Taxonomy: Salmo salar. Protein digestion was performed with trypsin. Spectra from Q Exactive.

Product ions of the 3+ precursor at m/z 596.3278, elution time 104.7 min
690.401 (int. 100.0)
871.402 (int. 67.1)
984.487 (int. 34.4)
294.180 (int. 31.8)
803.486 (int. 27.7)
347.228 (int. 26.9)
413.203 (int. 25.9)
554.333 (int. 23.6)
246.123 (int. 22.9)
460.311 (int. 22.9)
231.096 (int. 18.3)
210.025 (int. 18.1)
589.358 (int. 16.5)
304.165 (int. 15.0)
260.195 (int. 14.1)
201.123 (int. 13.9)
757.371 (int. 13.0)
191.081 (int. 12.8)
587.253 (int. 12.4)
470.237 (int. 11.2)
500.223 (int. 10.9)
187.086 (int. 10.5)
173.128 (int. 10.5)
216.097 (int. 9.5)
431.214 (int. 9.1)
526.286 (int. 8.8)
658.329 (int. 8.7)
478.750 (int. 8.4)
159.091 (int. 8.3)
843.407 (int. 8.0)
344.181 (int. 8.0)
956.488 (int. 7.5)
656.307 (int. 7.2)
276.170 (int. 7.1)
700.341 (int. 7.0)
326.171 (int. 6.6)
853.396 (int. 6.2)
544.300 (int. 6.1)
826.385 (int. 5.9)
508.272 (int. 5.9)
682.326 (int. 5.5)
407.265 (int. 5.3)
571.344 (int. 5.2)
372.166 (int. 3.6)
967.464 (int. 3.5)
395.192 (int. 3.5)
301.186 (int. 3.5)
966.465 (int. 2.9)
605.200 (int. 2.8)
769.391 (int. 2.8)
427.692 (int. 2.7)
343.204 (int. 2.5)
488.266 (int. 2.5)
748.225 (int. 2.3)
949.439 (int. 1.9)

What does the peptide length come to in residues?
16 residues in total.

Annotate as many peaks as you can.
260.195 y2 +LK, 347.228 y3 +S, 460.311 y4 +L, 589.358 y5 +E, 690.401 y6 +T, 803.486 y7 +I, 216.097 b2 +SQ, 500.223 b4 +FH, 587.253 b5 +S, 700.341 b6 +L, 871.402 b8 +GN, 984.487 b9 +L, 571.344 y5-18, 682.326 b6-18, 853.396 b8-18, 427.692 b8-17^2+, 967.464 b9-17, 843.407 a8, 956.488 a9, 173.128 int SL-28, 201.123 int SL, 231.096 int TE, 326.171 int ITE-18, 344.181 int ITE, 372.166 int FHS, 431.214 int TELS

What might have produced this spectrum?
SQFHSLGNLITELSLK
Est. probability: 99%
Runners-up: n/a

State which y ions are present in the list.
y2, y3, y4, y5, y6 and y7.

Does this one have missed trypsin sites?
Count: 0.